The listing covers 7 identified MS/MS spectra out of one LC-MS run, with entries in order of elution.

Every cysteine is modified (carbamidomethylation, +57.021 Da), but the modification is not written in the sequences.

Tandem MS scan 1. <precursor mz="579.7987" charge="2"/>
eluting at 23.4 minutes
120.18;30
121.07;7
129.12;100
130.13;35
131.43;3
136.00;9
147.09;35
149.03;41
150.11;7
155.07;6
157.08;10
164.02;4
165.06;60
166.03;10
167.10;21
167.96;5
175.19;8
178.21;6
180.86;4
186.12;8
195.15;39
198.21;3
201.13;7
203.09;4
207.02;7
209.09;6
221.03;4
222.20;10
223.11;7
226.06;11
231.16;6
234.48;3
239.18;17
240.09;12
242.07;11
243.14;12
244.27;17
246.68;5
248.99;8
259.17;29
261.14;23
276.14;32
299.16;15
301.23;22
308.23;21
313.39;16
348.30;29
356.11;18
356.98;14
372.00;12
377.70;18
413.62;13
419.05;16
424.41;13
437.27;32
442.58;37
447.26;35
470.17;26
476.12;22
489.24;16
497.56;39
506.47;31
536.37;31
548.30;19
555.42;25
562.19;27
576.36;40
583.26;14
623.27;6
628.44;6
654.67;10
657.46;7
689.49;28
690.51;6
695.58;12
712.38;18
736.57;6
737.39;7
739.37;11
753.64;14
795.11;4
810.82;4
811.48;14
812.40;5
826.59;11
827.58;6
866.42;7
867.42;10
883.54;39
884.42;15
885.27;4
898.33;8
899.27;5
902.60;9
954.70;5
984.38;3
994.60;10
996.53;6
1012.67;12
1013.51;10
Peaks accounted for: 147.09 y1 +K, 261.14 y2 +N, 348.30 y3 +S, 447.26 y4 +V, 576.36 y5 +E, 689.49 y6 +I, 826.59 y7 +H, 883.54 y8 +G, 442.58 y8 2+, 506.47 y9 2+ +Q, 276.14 b2 +FQ, 470.17 b4 +GH, 583.26 b5 +I, 712.38 b6 +E, 811.48 b7 +V, 898.33 b8 +S, 129.12 y1-H2O, 243.14 y2-H2O, 866.42 y8-NH3, 259.17 b2-NH3, 690.51 y6 13C, 812.40 b7 13C, 827.58 y7 13C, 884.42 y8 13C, 899.27 b8 13C
First choice: FQGHIEVSNK
Probability: 99%
Mass error: -0.1 ppm
Matched intensity: 38%
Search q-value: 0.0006
Protein: alanine--glyoxylate transaminase (FOXG_12829, A0A0J9VQK9)

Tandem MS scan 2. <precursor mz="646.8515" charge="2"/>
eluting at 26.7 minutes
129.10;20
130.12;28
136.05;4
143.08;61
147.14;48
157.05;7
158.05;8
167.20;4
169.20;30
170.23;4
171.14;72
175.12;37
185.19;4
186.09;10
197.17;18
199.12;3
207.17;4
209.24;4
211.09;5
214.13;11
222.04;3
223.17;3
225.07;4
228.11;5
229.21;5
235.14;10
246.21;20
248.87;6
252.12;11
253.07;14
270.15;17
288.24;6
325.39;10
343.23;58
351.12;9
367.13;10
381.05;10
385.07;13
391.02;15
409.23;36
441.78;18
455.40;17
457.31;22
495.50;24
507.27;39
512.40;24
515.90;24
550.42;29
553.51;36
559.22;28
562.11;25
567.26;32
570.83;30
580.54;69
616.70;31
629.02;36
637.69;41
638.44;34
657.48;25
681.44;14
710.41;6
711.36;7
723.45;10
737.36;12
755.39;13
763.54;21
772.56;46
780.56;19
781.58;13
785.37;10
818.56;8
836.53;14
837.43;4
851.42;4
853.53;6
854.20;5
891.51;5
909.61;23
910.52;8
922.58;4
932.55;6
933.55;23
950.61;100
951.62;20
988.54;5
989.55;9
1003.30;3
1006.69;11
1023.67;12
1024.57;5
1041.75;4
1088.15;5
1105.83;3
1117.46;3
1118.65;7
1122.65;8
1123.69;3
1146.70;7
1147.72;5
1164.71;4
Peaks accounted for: 147.14 y1 +K, 246.21 y2 +V, 343.23 y3 +P, 457.31 y4 +N, 657.48 y6 +SL, 772.56 y7 +D, 909.61 y8 +H, 455.40 y8 2+, 1023.67 y9 +N, 512.40 y9 2+, 1122.65 y10 +V, 562.11 y10 2+, 171.14 b2 +AV, 270.15 b3 +V, 723.45 b7, 836.53 b8 +L, 950.61 b9 +N, 1146.70 b11 +PV, 129.10 y1-H2O, 130.12 y1-NH3, 325.39 y3-H2O, 755.39 y7-NH3, 891.51 y8-H2O, 252.12 b3-H2O, 367.13 b4-NH3, 818.56 b8-H2O, 932.55 b9-H2O, 933.55 b9-NH3, 143.08 a2, 922.58 a9, 1118.65 a11, 637.69 precursor-H2O 2+, 837.43 b8 13C, 910.52 y8 13C, 951.62 b9 13C, 1024.57 y9 13C, 1123.69 y10 13C, 1147.72 b11 13C
First choice: AVVNHDSLNPVK
Probability: 99%
Mass error: -0.0 ppm
Matched intensity: 49%
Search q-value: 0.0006
Protein: Uncharacterized protein (FOXG_17014, A0A0J9WBF3)

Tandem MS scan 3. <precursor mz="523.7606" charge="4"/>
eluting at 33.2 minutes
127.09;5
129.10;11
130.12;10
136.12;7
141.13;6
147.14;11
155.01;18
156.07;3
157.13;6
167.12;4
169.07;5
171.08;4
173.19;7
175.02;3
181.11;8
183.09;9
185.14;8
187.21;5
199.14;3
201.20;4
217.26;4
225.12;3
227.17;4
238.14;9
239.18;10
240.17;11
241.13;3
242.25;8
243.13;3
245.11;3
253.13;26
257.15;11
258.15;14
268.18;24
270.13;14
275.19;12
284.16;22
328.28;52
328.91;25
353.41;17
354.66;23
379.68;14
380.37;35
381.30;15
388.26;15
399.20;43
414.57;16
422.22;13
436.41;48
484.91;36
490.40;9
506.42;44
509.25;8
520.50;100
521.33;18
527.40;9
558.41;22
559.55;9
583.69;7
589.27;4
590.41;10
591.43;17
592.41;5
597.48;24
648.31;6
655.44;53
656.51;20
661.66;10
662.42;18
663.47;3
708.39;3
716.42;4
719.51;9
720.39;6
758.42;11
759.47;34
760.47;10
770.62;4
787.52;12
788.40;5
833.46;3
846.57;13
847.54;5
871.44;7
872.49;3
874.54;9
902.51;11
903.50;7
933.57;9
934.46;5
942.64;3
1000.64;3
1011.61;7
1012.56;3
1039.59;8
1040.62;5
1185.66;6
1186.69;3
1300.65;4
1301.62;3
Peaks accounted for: 147.14 y1 +K, 275.19 y2 +Q, 388.26 y3 +I, 558.41 y5 +GL, 655.44 y6 +P, 328.28 y6 2+, 770.62 y7 +D, 527.40 y10 2+ +PGE, 590.41 y16 3+, 253.13 b2 +HD, 127.09 b2 2+, 708.39 b6, 354.66 b6 2+, 871.44 b7 +Y, 436.41 b7 2+, 484.91 b8 2+ +P, 1039.59 b9 +A, 520.50 b9 2+, 379.68 b10 3+ +P, 597.48 b11 2+ +G, 661.66 b12 2+ +E, 719.51 b13 2+ +D, 129.10 y1-H2O, 257.15 y2-H2O, 258.15 y2-NH3, 787.52 b15-H2O 2+, 225.12 a2, 136.12 Imm-Y, 559.55 y5 13C, 656.51 y6 13C, 872.49 b7 13C, 1040.62 b9 13C
First choice: HDANNRYPAPGEDPGLIQK
Probability: 99%
Mass error: -0.0 ppm
Matched intensity: 47%
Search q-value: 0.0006
Protein: glucan endo-1,6-beta-glucosidase (FOXG_02921, A0A0J9UID5)

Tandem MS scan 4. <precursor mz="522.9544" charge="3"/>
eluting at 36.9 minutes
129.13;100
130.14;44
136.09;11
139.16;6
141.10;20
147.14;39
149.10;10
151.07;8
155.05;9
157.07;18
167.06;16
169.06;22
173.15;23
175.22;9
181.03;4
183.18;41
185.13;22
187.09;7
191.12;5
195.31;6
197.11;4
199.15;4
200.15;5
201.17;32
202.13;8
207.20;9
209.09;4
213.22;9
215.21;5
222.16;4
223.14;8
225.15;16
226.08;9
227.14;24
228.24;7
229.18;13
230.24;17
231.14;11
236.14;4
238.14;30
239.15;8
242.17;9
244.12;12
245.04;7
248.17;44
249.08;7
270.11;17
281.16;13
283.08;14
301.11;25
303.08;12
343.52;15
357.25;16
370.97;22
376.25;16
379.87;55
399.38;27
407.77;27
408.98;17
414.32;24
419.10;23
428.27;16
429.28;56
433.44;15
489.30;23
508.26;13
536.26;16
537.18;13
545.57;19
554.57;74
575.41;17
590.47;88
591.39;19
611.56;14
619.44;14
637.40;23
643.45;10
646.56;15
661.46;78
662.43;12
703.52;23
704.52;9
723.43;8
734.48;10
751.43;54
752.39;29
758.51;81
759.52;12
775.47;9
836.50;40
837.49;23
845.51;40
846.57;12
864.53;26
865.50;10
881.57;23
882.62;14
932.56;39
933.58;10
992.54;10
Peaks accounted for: 147.14 y1 +K, 248.17 y2 +T, 575.41 y5 +DLV, 703.52 y6 +K, 244.12 b2 +SR, 187.09 b3 2+ +E, 536.26 b4 +Y, 637.40 b5 +T, 751.43 b6 +N, 376.25 b6 2+, 864.53 b7 +I, 992.54 b8 +K, 554.57 b9 2+ +D, 129.13 y1-H2O, 230.24 y2-H2O, 227.14 b2-NH3, 136.09 Imm-Y, 704.52 y6 13C, 752.39 b6 13C, 865.50 b7 13C
First choice: SREYTNIKDLVTK
Probability: 99%
Mass error: +0.0 ppm
Matched intensity: 27%
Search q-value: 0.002
Protein: ribonuclease T2 (FOXG_12372, A0A0J9VQE0)

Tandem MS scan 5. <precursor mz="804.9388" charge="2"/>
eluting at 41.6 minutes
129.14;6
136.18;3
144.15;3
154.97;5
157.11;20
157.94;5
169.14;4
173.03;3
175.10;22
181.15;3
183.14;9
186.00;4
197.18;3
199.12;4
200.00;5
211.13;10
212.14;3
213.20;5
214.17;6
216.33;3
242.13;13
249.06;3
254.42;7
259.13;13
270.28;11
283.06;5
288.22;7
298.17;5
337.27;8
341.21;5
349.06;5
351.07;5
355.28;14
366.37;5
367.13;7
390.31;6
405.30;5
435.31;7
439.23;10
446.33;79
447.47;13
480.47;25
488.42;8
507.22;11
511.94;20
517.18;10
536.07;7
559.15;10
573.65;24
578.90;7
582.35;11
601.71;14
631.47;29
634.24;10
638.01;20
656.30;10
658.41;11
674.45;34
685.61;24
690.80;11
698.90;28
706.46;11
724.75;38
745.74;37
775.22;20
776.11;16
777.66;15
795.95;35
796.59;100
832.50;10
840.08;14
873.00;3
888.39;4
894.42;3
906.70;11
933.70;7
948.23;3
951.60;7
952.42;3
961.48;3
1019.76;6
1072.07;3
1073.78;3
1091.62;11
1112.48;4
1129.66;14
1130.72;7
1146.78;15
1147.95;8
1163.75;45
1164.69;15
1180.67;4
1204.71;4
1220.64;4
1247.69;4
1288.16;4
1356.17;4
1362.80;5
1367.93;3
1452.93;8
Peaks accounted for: 175.10 y1 +R, 446.33 y4 +GLT, 658.41 y6 +PD, 745.74 y7 +S, 832.50 y8 +S, 961.48 y9 +E, 517.18 y10 2+ +A, 1129.66 y11 +P, 1452.93 y14 +PII, 254.42 b2 +RP, 480.47 b4 +II, 777.66 b7 +PAE, 951.60 b9 +SS, 1163.75 b11 +PD, 1220.64 b12 +G, 157.11 y1-H2O, 631.47 b6-NH3, 933.70 b9-H2O, 1146.78 b11-NH3, 129.14 a1, 795.95 precursor-H2O 2+, 447.47 y4 13C, 952.42 b9 13C, 1130.72 y11 13C, 1147.95 b11-NH3 13C, 1164.69 b11 13C
First choice: RPIIPAESSPDGLTR
Probability: 99%
Mass error: -0.0 ppm
Matched intensity: 38%
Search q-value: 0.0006
Protein: Peptidase A1 domain-containing protein (FOXG_11705, A0A0J9VLC4)

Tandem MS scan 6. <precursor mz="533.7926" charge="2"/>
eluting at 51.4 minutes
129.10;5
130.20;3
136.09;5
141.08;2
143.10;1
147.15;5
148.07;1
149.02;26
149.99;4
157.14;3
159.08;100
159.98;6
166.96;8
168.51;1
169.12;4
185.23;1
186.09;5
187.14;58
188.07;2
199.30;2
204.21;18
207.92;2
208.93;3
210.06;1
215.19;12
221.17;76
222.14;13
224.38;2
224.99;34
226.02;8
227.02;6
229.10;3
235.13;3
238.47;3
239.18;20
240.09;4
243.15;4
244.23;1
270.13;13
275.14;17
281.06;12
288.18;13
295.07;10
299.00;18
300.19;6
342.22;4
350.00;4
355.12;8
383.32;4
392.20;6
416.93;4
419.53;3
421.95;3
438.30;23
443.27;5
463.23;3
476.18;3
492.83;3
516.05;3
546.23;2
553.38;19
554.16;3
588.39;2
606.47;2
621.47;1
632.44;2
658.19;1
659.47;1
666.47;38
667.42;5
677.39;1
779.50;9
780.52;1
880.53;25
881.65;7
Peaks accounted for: 147.15 y1 +K, 204.21 y2 +G, 275.14 y3 +A, 438.30 y4 +Y, 553.38 y5 +D, 666.47 y6 +I, 779.50 y7 +I, 880.53 y8 +T, 187.14 b2 +SV, 288.18 b3 +T, 186.09 y2-H2O, 169.12 b2-H2O, 270.13 b3-H2O, 383.32 b4-H2O, 159.08 a2, 136.09 Imm-Y, 667.42 y6 13C, 780.52 y7 13C, 881.65 y8 13C
First choice: SVTIIDYAGK
Probability: 99%
Mass error: +0.0 ppm
Matched intensity: 50%
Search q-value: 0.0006
Protein: Crh-like protein (FOXG_05950, A0A0J9WLB1)

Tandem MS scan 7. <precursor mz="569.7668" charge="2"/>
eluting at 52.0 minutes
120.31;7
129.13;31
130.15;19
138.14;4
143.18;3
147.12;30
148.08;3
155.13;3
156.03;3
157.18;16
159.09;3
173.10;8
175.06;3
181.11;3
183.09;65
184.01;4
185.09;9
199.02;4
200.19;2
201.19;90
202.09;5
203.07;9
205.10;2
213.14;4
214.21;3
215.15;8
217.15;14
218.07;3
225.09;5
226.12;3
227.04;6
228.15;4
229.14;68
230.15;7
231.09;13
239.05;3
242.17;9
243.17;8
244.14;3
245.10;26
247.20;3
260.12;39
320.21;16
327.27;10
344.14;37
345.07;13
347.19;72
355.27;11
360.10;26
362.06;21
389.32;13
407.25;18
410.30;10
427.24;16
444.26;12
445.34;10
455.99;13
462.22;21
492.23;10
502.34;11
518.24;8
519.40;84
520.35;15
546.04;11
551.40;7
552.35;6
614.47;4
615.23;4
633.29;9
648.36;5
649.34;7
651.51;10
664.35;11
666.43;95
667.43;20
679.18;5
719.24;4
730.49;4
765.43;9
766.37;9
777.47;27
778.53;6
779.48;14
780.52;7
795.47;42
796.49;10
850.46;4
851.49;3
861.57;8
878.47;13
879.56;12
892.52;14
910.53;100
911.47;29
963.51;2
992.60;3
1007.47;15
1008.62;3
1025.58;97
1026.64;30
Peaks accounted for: 147.12 y1 +K, 260.12 y2 +L, 347.19 y3 +S, 462.22 y4 +D, 519.40 y5 +G, 666.43 y6 +F, 795.47 y7 +E, 910.53 y8 +D, 455.99 y8 2+, 1025.58 y9 +D, 229.14 b2 +LD, 344.14 b3 +D, 992.60 b9, 129.13 y1-H2O, 242.17 y2-H2O, 444.26 y4-H2O, 502.34 y5-NH3, 648.36 y6-H2O, 777.47 y7-H2O, 892.52 y8-H2O, 1007.47 y9-H2O, 201.19 a2, 520.35 y5 13C, 667.43 y6 13C, 778.53 y7-H2O 13C, 796.49 y7 13C, 911.47 y8 13C, 1008.62 y9-H2O 13C, 1026.64 y9 13C
First choice: LDDEFGDSLK
Probability: 99%
Mass error: +0.1 ppm
Matched intensity: 62%
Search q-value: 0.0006
Protein: Secreted protein (FOXG_12378, A0A0J9VPX1)

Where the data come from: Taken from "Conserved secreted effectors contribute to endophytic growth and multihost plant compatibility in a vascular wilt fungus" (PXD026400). The sample was obtained from Fusarium oxysporum f. sp. lycopersici 4287. Conditions of this sample: strain: 4287; extract: secreted proteins, 3 kDa cutoff concentrate, in-gel trypsin digest. The protease here was trypsin. Note that the instrument was LTQ Orbitrap Elite. The fragment scans are low resolution (about ±0.5 m/z).